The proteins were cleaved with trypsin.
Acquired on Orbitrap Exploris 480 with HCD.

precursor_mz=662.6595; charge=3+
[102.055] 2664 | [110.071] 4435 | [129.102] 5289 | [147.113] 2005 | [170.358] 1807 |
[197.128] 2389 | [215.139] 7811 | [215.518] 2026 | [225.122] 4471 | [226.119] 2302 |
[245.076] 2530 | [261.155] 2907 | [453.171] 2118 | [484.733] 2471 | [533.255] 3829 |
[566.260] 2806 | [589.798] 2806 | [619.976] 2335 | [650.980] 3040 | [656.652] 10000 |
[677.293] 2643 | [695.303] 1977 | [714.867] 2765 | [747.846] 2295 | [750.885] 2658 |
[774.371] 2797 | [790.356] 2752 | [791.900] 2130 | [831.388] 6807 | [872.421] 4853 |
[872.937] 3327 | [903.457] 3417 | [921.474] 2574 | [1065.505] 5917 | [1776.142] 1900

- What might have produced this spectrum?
  ELDEAHILPHGGDQVNNK
Confidence in the match: 0.99
Other possibilities: -

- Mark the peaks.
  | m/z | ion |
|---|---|
| 147.11 | y1 |
| 261.16 | y2 |
| 774.37 | y7 |
| 831.39 | y8 |
| 484.73 | y9²⁺ |
| 1065.51 | y10 |
| 533.26 | y10²⁺ |
| 589.80 | y11²⁺ |
| 714.87 | y13²⁺ |
| 872.42 | y16²⁺ |
| 695.30 | b6 |
| 921.47 | b8 |
| 129.10 | y1-H2O |
| 225.12 | b2-H2O |
| 677.29 | b6-H2O |
| 903.46 | b8-H2O |
| 747.85 | b14-H2O²⁺ |
| 102.06 | a1 |
| 215.14 | a2 |
| 656.65 | precursor-H2O³⁺ |
| 245.08 | internal-DE |
| 453.17 | internal-DEAH |
| 110.07 | imm H |

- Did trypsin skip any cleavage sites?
  No site was missed.